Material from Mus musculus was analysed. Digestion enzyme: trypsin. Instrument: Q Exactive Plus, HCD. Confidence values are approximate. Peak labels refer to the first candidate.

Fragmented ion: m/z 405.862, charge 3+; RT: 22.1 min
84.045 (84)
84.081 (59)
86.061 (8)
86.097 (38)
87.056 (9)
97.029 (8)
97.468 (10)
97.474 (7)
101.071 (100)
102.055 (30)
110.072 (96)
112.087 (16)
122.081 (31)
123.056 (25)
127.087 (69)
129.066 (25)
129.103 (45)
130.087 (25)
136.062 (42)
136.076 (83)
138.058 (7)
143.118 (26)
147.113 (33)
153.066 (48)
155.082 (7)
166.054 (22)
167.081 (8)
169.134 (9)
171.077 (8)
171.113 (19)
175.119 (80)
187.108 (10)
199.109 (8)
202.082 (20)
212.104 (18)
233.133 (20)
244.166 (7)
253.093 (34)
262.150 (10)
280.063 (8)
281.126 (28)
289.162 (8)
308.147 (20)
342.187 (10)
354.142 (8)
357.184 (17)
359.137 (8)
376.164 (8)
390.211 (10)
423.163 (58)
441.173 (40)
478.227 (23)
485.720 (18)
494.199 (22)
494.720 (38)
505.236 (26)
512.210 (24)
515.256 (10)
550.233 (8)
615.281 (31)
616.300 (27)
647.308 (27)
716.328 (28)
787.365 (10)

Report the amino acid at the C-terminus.
R, arginine.

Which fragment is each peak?
175.119: y1 +R, 478.227: y4 +TSD, 615.281: y5 +H, 308.147: y5²⁺, 716.328: y6 +T, 787.365: y7 +A, 494.720: y9²⁺ +SN, 129.066: b2 +GA, 485.720: y9-H2O²⁺, 101.071: a2, 441.173: internal HTSD, 87.056: immonium N, 110.072: immonium H, 112.087: immonium R-NH3

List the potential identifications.
GAVSNATHTSDR, probability 99%

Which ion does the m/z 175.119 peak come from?
The signal at m/z 175.119 corresponds to y1, namely the last residue (R), charge 1+.

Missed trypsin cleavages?
The peptide contains none.

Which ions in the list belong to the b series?
b2.